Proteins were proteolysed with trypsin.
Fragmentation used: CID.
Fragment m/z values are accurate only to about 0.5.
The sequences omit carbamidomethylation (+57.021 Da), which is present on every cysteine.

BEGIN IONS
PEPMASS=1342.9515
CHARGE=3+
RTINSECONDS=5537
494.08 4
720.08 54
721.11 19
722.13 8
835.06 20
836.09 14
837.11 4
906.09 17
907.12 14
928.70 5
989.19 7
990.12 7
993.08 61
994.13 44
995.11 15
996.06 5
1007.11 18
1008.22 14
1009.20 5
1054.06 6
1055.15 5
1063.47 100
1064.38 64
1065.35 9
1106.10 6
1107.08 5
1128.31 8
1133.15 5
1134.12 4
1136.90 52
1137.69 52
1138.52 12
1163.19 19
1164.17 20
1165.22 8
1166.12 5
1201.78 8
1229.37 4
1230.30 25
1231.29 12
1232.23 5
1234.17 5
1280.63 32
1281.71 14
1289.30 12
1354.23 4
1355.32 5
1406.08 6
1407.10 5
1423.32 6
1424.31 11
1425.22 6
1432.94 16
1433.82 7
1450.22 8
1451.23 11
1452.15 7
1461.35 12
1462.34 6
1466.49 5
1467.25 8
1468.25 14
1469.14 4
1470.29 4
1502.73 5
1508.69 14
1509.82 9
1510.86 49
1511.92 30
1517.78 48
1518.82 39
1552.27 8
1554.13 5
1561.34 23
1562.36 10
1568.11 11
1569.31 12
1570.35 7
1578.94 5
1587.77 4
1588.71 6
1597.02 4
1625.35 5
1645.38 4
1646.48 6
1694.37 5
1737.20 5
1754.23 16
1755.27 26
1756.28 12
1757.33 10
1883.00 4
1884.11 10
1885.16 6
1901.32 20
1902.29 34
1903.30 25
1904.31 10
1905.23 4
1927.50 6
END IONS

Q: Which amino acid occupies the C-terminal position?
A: Arginine, written R.

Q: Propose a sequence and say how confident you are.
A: {"FLGPFSEQTPSYLTGEFPGDYGWDTAGLSADPETFAR": "99%"}

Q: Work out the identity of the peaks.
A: 494.08: y4, 720.08: y6, 721.11: y6 iso1, 835.06: y7, 906.09: y8 or b8, 928.70: y17^2, 989.19: b9-H2O, 990.12: b9-NH3, 993.08: y9, 994.13: y9 iso1, 1007.11: b9, 1008.22: b9 iso1, 1063.47: y20^2, 1106.10: y10, 1107.08: y10 iso1, 1136.90: y21^2, 1163.19: y11, 1230.30: y23^2, 1234.17: y12, 1280.63: y24^2, 1289.30: b23^2, 1354.23: b12, 1423.32: b26-H2O^2, 1432.94: b26^2, 1450.22: y14, 1467.25: b13, 1510.86: y28^2, 1517.78: b28^2, 1561.34: y29^2 or b29^2, 1884.11: y35^2

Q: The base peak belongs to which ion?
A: At m/z 1063.47 the ion is y20^2, which denotes the last 20 residues (PGDYGWDTAGLSADPETFAR), charge 2+.